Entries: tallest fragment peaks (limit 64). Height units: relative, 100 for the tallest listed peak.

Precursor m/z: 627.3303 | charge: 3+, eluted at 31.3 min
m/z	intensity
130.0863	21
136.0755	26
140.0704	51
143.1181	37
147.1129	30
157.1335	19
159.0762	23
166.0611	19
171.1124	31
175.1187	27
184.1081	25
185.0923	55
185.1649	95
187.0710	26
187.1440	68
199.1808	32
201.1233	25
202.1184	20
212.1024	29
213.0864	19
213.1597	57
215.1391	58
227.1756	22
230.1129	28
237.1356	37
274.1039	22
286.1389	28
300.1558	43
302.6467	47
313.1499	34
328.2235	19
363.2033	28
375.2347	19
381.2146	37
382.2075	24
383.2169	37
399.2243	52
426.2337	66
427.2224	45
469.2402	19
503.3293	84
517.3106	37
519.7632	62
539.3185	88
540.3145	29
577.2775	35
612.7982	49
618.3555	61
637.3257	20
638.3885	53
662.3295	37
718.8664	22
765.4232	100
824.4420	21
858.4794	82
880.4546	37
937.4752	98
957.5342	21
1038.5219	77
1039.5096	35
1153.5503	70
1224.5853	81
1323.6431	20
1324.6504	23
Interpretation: QTTIIVADTGDFDSIRK
Conf.: 99%
Mods: none; Elemental formula: C81H134N22O29; Calculated mass: 1878.9687 Da; Explained intensity: 74%; Backbone bonds with an ion: 12 of 16; Source protein: Transaldolase (EmuJ_000092800, A0A087VYA8); Location: 12-28; Taxon: Echinococcus multilocularis; Precursor neutral mass: 1878.969 Da; Order taken from the database: Q1-T2, T3-I4, S14-R16
Fragment matches:
130.0863	21	y1-NH3+
136.0755	26	unknown
140.0704	51	unknown
143.1181	37	int. VA-CO
147.1129	30	y1+
157.1335	19	unknown
159.0762	23	int. TG
166.0611	19	unknown
171.1124	31	int. VA
175.1187	27	unknown
184.1081	25	unknown
185.0923	55	unknown
185.1649	95	int. IV-CO
187.0710	26	int. AD
187.1440	68	int. TI-CO
199.1808	32	int. II-CO
201.1233	25	int. SI
202.1184	20	a2+
212.1024	29	b2-H2O+
213.0864	19	b2-NH3+
213.1597	57	int. IV
215.1391	58	int. TI
227.1756	22	int. II
230.1129	28	b2+
237.1356	37	unknown
274.1039	22	int. DTG
286.1389	28	int. VAD
300.1558	43	unknown
302.6467	47	unknown
313.1499	34	b3-H2O+
328.2235	19	int. TII
363.2033	28	unknown
375.2347	19	unknown
381.2146	37	unknown
382.2075	24	unknown
383.2169	37	y6++
399.2243	52	int. IVAD
426.2337	66	b4-H2O+
427.2224	45	b4-NH3+
469.2402	19	y8++
503.3293	84	y4+
517.3106	37	unknown
519.7632	62	y9++
539.3185	88	b5-H2O+
540.3145	29	unknown
577.2775	35	y10++
612.7982	49	y11++
618.3555	61	y5+
637.3257	20	unknown
638.3885	53	b6-H2O+
662.3295	37	y12++
718.8664	22	y13++
765.4232	100	y6+
824.4420	21	b8-H2O+
858.4794	82	unknown
880.4546	37	y7+
937.4752	98	y8+
957.5342	21	unknown
1038.5219	77	y9+
1039.5096	35	unknown
1153.5503	70	y10+
1224.5853	81	y11+
1323.6431	20	y12+
1324.6504	23	y12+ iso1

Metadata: The sample material stems from Echinococcus multilocularis. Conditions of this sample: material: metacestode vesicle tissue; method: nanoLC C18, Q Exactive, data-dependent label-free. Digest: trypsin. Fragmented by HCD.